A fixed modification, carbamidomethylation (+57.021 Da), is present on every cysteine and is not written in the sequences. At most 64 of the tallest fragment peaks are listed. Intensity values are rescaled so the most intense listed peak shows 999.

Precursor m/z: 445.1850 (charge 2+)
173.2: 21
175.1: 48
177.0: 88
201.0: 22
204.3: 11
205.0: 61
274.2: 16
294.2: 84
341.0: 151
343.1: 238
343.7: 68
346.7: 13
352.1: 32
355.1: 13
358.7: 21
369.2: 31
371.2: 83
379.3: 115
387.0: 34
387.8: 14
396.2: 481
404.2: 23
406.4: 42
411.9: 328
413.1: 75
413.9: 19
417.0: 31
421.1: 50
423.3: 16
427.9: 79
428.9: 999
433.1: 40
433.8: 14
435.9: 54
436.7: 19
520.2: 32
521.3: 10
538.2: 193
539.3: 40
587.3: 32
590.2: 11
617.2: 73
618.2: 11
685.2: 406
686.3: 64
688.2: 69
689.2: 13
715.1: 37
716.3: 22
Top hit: GFM(ox)S(ph)PVR
Probability: 0.99
Alternative assignments: none found
Mods: oxidation on M3 and phosphorylation on S4
Bonds covered: 4 of 6
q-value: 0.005
Protein: Testicular spindle-associated protein SHCBP1L (Shcbp1l, Q3TTP0)
Residues: 39-45
Taxon: Mus musculus
Interpreted peaks:
ion	m/z
y1+	175.1
y3+	371.2
y4+	538.2
y5+	685.2
y5++	343.1
b2+	205.0
b3+	352.1
b6+	715.1
y4-H2O+	520.2
y5-H3PO4+	587.3
y5-H3PO4++	294.2
b4-H3PO4+	421.1
b6-H3PO4+	617.2
a2+	177.0
p-H3PO4++	396.2
y4-H2O+ 13C	521.3
y4+ 13C	539.3
b6-H3PO4+ 13C	618.2
y5+ 13C	686.3
b6+ 13C	716.3

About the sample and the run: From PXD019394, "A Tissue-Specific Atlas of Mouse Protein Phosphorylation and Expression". The origin of the sample is Mus musculus. Tissue protein extracts separated by SDS-PAGE (65 µg), gel slices digested in-gel with trypsin; phosphopeptides enriched by SCX fractionation and IMAC; LC-MS/MS on LTQ-Velos-Orbitrap. Conditions of this sample: run type: fraction series; material: testis; extract: phosphopeptides, SCX-IMAC enrichment; fraction: 4. The protease here was trypsin. Fragmentation | CID. Fragments were measured at unit resolution, so match them within 0.5 m/z.